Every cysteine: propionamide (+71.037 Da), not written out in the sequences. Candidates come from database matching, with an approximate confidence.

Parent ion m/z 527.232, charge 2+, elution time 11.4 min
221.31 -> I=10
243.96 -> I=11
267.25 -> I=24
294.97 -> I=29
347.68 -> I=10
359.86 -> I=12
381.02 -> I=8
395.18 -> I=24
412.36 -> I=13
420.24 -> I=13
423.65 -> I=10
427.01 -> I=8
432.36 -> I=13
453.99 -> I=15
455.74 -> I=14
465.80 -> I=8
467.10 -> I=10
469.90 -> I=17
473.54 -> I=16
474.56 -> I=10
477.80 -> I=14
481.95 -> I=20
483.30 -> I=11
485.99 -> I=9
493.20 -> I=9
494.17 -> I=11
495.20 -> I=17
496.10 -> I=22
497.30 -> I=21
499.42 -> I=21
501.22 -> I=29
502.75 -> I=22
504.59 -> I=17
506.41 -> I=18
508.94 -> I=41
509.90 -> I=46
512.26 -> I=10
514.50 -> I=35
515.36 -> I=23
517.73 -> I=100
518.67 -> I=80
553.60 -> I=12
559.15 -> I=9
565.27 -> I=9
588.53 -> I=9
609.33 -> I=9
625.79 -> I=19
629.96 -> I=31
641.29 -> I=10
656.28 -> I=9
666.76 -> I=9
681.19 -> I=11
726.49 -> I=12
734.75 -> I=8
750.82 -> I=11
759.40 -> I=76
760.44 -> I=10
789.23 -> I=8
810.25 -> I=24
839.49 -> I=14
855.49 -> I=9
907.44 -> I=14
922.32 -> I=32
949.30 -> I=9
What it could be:
1) MYEEQEPK (0.99)
Modifications: none
Calculated mass: 1052.4485 Da
Explained intensity: 22%
Bond coverage: 7 of 7
Organism: Eubacterium maltosivorans
Order not shown by the fragments: none
Fragment annotation: y2 at 243.96 | y4 at 501.22 | y5 at 629.96 | y6 at 759.40 | y7 at 922.32 | b2 at 294.97 | b5 at 681.19 | b6 at 810.25 | b7 at 907.44 | y6 iso1 at 760.44

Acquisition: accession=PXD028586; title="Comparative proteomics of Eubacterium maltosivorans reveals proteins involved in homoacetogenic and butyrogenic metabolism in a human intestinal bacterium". organism=Eubacterium maltosivorans. Sample conditions: material: cells; time: late exponential phase. Peptides were produced with trypsin as the protease. Fragmentation was carried out by CID, with LTQ Orbitrap as the instrument. Fragment tolerance: 0.5 m/z.